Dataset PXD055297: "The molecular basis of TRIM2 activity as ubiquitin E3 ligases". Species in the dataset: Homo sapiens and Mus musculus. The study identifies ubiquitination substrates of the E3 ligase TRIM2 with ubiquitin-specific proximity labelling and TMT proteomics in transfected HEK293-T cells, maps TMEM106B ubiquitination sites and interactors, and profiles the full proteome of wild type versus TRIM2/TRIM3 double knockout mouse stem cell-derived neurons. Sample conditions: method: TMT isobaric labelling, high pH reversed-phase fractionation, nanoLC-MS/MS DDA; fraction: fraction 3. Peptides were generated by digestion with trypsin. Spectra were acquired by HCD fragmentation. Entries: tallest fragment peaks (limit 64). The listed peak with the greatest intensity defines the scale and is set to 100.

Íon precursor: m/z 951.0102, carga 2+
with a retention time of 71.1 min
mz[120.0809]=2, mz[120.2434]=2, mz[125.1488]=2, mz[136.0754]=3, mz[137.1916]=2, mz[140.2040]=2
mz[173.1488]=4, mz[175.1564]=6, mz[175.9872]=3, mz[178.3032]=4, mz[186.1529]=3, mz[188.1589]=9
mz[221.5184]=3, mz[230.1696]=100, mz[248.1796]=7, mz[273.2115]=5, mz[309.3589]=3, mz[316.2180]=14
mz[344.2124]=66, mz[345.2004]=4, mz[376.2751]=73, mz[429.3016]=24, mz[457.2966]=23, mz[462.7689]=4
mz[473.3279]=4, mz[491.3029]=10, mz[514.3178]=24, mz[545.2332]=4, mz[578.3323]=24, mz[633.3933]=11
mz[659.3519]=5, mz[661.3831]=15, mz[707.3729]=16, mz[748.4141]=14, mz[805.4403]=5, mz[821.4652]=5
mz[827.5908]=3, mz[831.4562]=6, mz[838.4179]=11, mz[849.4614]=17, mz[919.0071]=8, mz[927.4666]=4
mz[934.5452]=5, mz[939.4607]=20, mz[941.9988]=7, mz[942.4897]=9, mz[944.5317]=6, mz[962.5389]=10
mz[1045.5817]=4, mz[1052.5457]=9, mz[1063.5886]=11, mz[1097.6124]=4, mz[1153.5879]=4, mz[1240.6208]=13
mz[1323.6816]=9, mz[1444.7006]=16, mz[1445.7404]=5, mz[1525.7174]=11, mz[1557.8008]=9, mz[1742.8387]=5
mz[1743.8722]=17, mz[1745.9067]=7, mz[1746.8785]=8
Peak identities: 120.0809 -> immonium F; 230.1696 -> whole tag; 316.2180 -> a1+; 344.2124 -> b1+; 376.2751 -> y1+; 429.3016 -> a2+; 457.2966 -> b2+; 491.3029 -> y2+; 514.3178 -> b3+; 578.3323 -> y3+; 633.3933 -> a4+; 661.3831 -> b4+; 707.3729 -> y4+; 748.4141 -> b5+; 821.4652 -> a6+; 831.4562 -> b6-H2O+; 838.4179 -> y5+; 849.4614 -> b6+; 934.5452 -> a7+; 939.4607 -> y6+; 941.9988 -> p-H2O++; 942.4897 -> p-NH3++; 944.5317 -> b7-H2O+; 962.5389 -> b7+; 1045.5817 -> b8-H2O+; 1052.5457 -> y7+; 1063.5886 -> b8+; 1153.5879 -> y8+; 1240.6208 -> y9+; 1323.6816 -> b10+; 1444.7006 -> y11+; 1525.7174 -> b12+; 1557.8008 -> y12+
First choice: [+229.1629]-NIGFSTLTMESDK[+229.1629]
How sure: high
Molecular formula: C77[13C]8H139N17[15N]2O27S; Calculated monoisotopic mass: 1900.0018 Da; Mass error: +2.1 ppm; Intensity explained: 81%; Bond coverage: 12 of 12; Precursor neutral mass: 1900.006 Da; Order taken from the database: none